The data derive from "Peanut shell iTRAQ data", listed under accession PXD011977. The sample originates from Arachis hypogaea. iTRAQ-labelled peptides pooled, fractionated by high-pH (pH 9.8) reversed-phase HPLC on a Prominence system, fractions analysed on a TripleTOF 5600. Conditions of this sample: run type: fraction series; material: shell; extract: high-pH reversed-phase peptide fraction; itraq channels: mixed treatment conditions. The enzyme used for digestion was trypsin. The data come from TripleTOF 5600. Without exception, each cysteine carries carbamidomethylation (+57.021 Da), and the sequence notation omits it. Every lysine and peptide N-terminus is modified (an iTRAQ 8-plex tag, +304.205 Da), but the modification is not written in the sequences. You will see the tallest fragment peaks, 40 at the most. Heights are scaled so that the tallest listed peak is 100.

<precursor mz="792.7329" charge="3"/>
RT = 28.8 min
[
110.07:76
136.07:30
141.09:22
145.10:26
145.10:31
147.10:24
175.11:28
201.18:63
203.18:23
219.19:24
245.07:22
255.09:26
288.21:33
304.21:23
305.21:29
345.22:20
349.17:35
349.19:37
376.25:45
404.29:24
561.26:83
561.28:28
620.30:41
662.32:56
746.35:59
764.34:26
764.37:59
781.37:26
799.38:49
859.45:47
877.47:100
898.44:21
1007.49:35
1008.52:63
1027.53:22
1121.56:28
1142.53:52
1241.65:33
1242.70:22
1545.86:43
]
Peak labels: 561.26 is y5+; 662.32 is y6+ +T; 799.38 is y7+ +H; 898.44 is y8+ +V; 1142.53 is y10+ +DE; 376.25 is b1+ +A; 764.37 is b5+; 877.47 is b6+ +I; 1008.52 is b7+ +M; 1121.56 is b8+ +L; 781.37 is y7-H2O+; 746.35 is b5-H2O+; 859.45 is b6-H2O+; 305.21 is whole tag
Best match: AEDGSIMLIDEVHTPDSSR (0.99)
Elemental formula: C92[13C]7H162N27[15N]O37S; Theoretical neutral mass: 2375.1582 Da; Matched intensity: 47%; Bonds covered: 10 of 18; Neutral mass: 2375.177 Da